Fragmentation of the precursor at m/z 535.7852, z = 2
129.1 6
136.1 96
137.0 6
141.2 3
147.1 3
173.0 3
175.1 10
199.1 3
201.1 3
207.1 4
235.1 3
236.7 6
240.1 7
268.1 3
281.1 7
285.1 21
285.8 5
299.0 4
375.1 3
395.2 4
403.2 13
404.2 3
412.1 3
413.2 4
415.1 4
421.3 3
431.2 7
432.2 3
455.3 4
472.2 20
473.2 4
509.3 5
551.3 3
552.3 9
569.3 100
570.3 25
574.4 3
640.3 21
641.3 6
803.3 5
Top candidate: [Gln->pyro-Glu]-QGVYAPPTVR (near certain)
PTMs: cyclisation to pyroglutamate on the N-terminus
Precursor error: +0.2 ppm
Share of listed intensity explained: 82%
Source protein: MAM domain-containing glycosylphosphatidylinositol anchor protein 2 (Mdga2, P60756)
Taxon: Rattus norvegicus
Fragment assignments:
129.1 6 none
136.1 96 immonium Y
137.0 6 none
141.2 3 none
147.1 3 none
173.0 3 none
175.1 10 y1
199.1 3 none
201.1 3 none
207.1 4 none
235.1 3 none
236.7 6 none
240.1 7 a3
268.1 3 b3
281.1 7 none
285.1 21 y5(2+)
285.8 5 none
299.0 4 none
375.1 3 y3
395.2 4 none
403.2 13 a4
404.2 3 none
412.1 3 none
413.2 4 b4-H2O
415.1 4 none
421.3 3 none
431.2 7 b4
432.2 3 b4 M+1
455.3 4 y4-NH3
472.2 20 y4
473.2 4 y4 M+1
509.3 5 none
551.3 3 y5-H2O
552.3 9 y5-NH3
569.3 100 y5
570.3 25 y5 M+1
574.4 3 none
640.3 21 y6
641.3 6 y6 M+1
803.3 5 y7

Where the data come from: The material is from Rattus norvegicus. Sample details: strain: Sprague Dawley; material: ventral tegmental area tissue; extract: RIPA lysate, SDS-PAGE in-gel trypsin digest. The instrument was Orbitrap Fusion Lumos. Low-resolution MS/MS; allow 0.5 m/z on fragment masses.